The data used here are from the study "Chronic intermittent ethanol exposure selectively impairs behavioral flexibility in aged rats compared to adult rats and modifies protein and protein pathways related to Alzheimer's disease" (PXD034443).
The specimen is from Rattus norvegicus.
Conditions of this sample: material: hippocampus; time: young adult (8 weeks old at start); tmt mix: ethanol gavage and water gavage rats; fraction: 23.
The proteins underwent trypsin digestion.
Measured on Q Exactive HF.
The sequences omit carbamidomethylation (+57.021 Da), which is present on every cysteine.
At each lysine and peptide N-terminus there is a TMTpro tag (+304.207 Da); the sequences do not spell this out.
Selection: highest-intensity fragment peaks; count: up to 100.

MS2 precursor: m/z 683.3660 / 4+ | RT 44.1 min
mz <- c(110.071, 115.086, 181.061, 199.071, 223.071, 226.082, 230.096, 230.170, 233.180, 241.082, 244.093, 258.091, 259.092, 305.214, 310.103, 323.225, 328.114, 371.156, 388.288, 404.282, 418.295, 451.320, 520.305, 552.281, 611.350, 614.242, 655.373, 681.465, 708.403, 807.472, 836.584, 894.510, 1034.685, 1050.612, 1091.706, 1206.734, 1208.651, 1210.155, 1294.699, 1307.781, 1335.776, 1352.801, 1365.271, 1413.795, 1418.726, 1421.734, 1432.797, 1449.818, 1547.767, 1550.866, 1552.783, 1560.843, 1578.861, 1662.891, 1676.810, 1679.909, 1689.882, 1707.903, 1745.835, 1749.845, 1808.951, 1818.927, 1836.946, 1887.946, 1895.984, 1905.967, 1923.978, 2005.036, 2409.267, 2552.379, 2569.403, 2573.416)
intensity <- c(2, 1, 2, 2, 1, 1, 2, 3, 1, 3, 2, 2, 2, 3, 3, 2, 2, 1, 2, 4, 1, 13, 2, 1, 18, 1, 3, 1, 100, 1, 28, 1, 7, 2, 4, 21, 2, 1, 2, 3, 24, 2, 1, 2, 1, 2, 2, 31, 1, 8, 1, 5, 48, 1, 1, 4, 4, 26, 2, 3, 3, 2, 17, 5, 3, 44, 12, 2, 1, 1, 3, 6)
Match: VKPTGDENEEESVPCK
How sure: 0.99
Calculated monoisotopic mass: 2729.4363 Da
Error: -0.5 ppm
Explained intensity: 86%
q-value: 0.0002
Measured neutral mass: 2729.435 Da
Order not fixed by the main ion series: P3-T4
Matched peaks: internal-EN-H2O = 226.082; internal-PC-CO = 230.096; internal-EE-H2O = 241.082; internal-EN = 244.093; internal-PC = 258.091; internal-EE = 259.092; tag ion = 305.214; internal-PTGD = 371.156; b1+ = 404.282; y1+ = 451.320; y2+ = 611.350; internal-PTGDEN = 614.242; y3+ = 708.403; y4+ = 807.472; b2+ = 836.584; y5+ = 894.510; b4+ = 1034.685; b5+ = 1091.706; b6+ = 1206.734; a7+ = 1307.781; b7+ = 1335.776; b8-NH3+ = 1432.797; b8+ = 1449.818; a9+ = 1550.866; b9-H2O+ = 1560.843; b9+ = 1578.861; a10+ = 1679.909; b10-H2O+ = 1689.882; b10+ = 1707.903; a11+ = 1808.951; b11-H2O+ = 1818.927; b11+ = 1836.946; a12+ = 1895.984; b12-H2O+ = 1905.967; b12+ = 1923.978; b13-H2O+ = 2005.036